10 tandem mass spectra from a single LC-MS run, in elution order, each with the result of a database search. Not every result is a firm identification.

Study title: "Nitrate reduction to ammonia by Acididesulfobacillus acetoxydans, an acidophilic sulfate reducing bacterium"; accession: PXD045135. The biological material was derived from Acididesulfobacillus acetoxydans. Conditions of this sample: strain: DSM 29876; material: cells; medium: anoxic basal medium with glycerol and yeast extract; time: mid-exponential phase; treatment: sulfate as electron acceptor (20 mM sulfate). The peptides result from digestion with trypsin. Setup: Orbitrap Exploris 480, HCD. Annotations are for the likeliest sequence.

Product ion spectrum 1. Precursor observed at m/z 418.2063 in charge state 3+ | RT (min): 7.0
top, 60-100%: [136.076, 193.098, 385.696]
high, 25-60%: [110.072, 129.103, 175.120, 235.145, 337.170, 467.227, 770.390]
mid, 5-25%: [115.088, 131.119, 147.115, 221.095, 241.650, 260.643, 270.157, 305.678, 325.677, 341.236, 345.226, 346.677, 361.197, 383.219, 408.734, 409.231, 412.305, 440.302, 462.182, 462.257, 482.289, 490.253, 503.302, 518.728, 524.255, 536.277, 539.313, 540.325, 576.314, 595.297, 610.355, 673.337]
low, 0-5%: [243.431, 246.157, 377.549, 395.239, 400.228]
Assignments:
ion	m/z
Imm-H	110.07
Imm-Y	136.08
y1	175.12
a2	193.10
b2	221.10
y2	246.16
y5++	337.17
y3	383.22
y6++	385.70
y7++	467.23
y4	536.28
y5	673.34
y6	770.39
Likeliest peptide: GYVYPHH[Oxidation]HAR
Est. probability: 60%
Also possible: GYVYPH[Oxidation]HHAR [10%]
Too few site-determining ions to place the modification firmly.

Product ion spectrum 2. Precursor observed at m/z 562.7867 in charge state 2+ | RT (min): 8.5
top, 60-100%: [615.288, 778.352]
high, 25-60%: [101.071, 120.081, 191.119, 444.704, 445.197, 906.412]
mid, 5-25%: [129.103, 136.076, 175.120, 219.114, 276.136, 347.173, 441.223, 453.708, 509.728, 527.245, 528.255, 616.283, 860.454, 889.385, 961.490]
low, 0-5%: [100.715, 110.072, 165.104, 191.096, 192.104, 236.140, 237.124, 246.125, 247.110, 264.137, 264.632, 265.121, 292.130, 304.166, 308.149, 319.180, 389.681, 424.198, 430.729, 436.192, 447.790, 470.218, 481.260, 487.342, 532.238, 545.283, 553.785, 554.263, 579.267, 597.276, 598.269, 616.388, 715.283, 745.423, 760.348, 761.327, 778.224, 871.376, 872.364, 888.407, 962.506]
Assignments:
ion	m/z
Imm-Y	136.08
y1	175.12
a2	237.12
b2-H2O	247.11
b2	265.12
y7++	430.73
y8++	481.26
y4	487.34
p-H2O++	553.79
p-NH3++	554.26
y5	616.39
y6	745.42
y7	860.45
y8	961.49
Likeliest peptide: YTDEELAKR
Est. probability: 80%

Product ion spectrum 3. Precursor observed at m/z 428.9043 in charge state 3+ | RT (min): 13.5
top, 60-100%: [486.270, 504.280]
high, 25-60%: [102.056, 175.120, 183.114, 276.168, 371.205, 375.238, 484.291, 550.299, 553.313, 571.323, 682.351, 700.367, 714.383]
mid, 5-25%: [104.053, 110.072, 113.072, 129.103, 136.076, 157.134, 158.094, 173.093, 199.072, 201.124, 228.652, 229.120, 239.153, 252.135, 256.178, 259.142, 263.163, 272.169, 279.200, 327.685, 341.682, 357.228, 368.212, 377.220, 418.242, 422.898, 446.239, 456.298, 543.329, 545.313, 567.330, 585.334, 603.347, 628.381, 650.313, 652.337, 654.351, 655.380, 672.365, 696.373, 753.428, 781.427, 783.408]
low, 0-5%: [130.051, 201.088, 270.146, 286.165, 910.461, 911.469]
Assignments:
ion	m/z
Imm-E	102.06
y1-NH3	158.09
y1	175.12
int. LS-H2O	183.11
int. SE[Dehydrated]	199.07
int. LS	201.12
int. DL	229.12
b2-NH3	239.15
b2	256.18
y2-NH3	259.14
y2	276.17
b5++	286.17
b6++	341.68
y3-H2O	357.23
b3	371.21
y3	375.24
p-H2O+++	422.90
a4	456.30
b4	484.29
y4-H2O	486.27
y4	504.28
a5	543.33
b5-H2O	553.31
b5	571.32
y5-H2O	585.33
y5	603.35
b6	682.35
y6-H2O	696.37
y6	714.38
a7	753.43
b7	781.43
y7-H2O	783.41
b8	910.46
b8 isotope	911.47
Likeliest peptide: VRDLSE[Dehydrated]VEVTR
Est. probability: 85%

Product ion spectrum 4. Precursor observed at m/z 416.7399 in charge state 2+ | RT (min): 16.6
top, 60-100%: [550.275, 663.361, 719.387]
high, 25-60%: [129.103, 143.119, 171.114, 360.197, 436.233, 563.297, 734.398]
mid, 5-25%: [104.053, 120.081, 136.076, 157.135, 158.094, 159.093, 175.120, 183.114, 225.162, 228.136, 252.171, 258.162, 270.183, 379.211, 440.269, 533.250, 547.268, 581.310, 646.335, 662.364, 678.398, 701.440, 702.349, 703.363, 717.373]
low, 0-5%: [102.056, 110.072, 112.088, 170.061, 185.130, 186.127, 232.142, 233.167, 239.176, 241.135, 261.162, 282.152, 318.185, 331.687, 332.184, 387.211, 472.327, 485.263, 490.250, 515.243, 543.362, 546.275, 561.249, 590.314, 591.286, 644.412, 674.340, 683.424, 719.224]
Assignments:
ion	m/z
Imm-R-NH3	112.09
Imm-F	120.08
a2	143.12
y1-NH3	158.09
b2	171.11
y1	175.12
b3-H2O	252.17
b3	270.18
y5++	282.15
y6++	331.69
y7++	360.20
y5-NH3	546.28
y5	563.30
y6	662.36
y7	719.39
Likeliest peptide: IGVFT[Dehydrated]SAR
Est. probability: 80%
Also possible: IGVFTS[Dehydrated]AR [5%]
Too few site-determining ions to place the modification firmly.

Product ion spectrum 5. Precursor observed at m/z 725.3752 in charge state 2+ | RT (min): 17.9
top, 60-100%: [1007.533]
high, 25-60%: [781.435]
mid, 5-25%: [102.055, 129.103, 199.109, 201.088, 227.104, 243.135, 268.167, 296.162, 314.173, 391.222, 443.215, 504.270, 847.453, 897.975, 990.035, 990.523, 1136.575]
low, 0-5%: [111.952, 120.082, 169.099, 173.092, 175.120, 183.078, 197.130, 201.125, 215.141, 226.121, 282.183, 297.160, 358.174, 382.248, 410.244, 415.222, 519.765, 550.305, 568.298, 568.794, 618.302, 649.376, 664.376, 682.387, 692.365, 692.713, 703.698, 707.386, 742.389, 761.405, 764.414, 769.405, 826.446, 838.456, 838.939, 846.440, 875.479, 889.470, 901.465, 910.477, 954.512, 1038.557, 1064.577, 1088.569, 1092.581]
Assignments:
ion	m/z
a1	102.06
a2	173.09
b2-H2O	183.08
int. EP-CO	199.11
b2	201.09
int. LE-CO	215.14
int. PQ	226.12
int. EP	227.10
int. LE	243.14
b3-H2O	296.16
b3	314.17
y4	358.17
y8++	391.22
a4	415.22
b4	443.22
y10++	504.27
y11++	568.79
y8-NH3	764.41
y8	781.44
y9	910.48
y10	1007.53
a10	1064.58
b10	1092.58
y11	1136.58
Likeliest peptide: EALEPEPGRLPQGG
Est. probability: 90%

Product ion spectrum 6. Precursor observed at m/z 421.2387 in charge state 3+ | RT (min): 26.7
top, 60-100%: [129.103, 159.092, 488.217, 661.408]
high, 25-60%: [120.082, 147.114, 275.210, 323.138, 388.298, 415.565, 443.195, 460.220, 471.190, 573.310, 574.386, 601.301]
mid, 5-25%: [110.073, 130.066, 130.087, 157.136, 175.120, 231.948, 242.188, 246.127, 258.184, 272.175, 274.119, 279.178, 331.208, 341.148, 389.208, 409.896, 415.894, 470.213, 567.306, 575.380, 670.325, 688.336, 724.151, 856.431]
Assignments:
ion	m/z
Imm-F	120.08
y1-H2O	129.10
y1-NH3	130.09
y1	147.11
Imm-W	159.09
int. LK	242.19
int. SW-CO	246.13
y2-NH3	258.18
int. SW	274.12
y2	275.21
y4-NH3++	279.18
b3-H2O	323.14
y5++	331.21
b3	341.15
y3	388.30
p-NH3+++	415.57
a4	460.22
b4-NH3	471.19
b4	488.22
y9++	567.31
a5	573.31
b5	601.30
y5	661.41
b6-H2O	670.33
b6	688.34
Likeliest peptide: KD[Dehydrated]DFLSWLKK
Est. probability: 45%
Also possible: KDD[Dehydrated]FLSWLKK [45%]
Too few site-determining ions to place the modification firmly.

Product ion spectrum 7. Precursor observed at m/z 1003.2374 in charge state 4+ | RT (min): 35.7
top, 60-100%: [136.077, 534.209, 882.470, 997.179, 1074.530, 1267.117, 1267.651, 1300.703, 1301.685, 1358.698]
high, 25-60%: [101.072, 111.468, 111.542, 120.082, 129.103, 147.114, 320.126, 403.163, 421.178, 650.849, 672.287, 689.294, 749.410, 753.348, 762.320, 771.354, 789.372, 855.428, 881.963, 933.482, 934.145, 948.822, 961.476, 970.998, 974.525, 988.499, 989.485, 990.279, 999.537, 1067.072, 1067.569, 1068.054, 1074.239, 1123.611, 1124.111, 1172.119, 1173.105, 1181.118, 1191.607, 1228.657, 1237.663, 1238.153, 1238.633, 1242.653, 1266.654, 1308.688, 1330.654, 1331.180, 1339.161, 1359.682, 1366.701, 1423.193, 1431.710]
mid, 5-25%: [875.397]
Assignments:
ion	m/z
Imm-Q	101.07
Imm-F	120.08
y1-H2O	129.10
Imm-Y	136.08
y1	147.11
y12++	650.85
b7-H2O	672.29
b8-H2O	771.35
b8	789.37
y23++	1238.15
y24++	1266.65
y12	1300.70
y25++	1330.65
Likeliest peptide: TTEEGTAVPDGGYAQGGDINGVELFTEPDSLGSPVWSKK isolated at M+1
Est. probability: 45%
Also possible: TTEEGTAVPDGGYAQGGDIN[Deamidated]GVELFTEPDSLGSPVWSKK [5%]
Deamidation and a 13C precursor both add about 1 Da.

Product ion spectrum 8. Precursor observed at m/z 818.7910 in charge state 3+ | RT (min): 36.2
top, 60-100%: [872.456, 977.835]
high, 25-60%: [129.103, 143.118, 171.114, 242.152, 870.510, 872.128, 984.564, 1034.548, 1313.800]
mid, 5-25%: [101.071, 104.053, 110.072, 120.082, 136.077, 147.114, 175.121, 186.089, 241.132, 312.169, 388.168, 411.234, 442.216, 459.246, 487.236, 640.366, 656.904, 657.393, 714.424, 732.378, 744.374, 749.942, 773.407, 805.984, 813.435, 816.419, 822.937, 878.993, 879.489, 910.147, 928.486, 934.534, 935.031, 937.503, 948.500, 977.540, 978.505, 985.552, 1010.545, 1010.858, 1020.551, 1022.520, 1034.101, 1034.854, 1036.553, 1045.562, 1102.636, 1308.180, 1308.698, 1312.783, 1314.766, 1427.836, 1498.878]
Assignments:
ion	m/z
a2	101.07
Imm-M	104.05
y1-H2O	129.10
y1	147.11
b3	186.09
int. GAL	242.15
b5	388.17
a6	459.25
b6	487.24
y12++	656.90
y13++	714.42
y14++	749.94
y17++	870.51
y18++	935.03
y19++	984.56
y20++	1034.10
y10	1102.64
y12	1312.78
y13	1427.84
y14	1498.88
Likeliest peptide: AGGMAVVEGALAN[Deamidated]PIQSVKLSELAK
Est. probability: 55%
Also possible: AGGMAVVEGALANPIQ[Deamidated]SVKLSELAK [25%]
Too few site-determining ions to place the modification firmly.

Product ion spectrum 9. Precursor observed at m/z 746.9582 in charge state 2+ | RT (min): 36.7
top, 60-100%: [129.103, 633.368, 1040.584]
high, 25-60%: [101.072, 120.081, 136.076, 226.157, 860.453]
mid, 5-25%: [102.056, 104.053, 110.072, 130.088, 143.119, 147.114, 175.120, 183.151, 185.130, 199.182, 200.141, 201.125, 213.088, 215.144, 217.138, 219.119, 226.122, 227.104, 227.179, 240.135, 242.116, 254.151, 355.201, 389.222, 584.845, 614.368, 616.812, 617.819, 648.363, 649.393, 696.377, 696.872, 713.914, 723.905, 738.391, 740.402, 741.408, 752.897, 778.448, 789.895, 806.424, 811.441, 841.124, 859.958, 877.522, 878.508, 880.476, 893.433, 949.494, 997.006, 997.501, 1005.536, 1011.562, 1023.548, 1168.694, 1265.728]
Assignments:
ion	m/z
Imm-E	102.06
Imm-F	120.08
Imm-Y	136.08
y1	175.12
a2	199.18
b2	227.18
int. PKY	389.22
y9++	584.85
y10++	633.37
y5	649.39
y6	778.45
y7	877.52
y8-NH3	1023.55
y8	1040.58
y9	1168.69
y10	1265.73
Likeliest peptide: LLPKYVETLIFR isolated at M+1
Est. probability: 99%

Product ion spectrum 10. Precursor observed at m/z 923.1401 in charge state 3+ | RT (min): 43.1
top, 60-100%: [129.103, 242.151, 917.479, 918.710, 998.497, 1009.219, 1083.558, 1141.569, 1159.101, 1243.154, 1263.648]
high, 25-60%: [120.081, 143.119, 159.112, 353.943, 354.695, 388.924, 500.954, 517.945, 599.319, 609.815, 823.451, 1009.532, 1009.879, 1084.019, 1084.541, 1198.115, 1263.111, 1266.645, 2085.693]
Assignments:
ion	m/z
Imm-F	120.08
b2	242.15
y11++	609.82
b16-H2O++	917.48
y18++	998.50
y20++	1083.56
y23++	1263.11
b11	1263.65
Likeliest peptide: LQMLDGILEYSGIDFRTVPDEAGAR isolated at M+1
Est. probability: 60%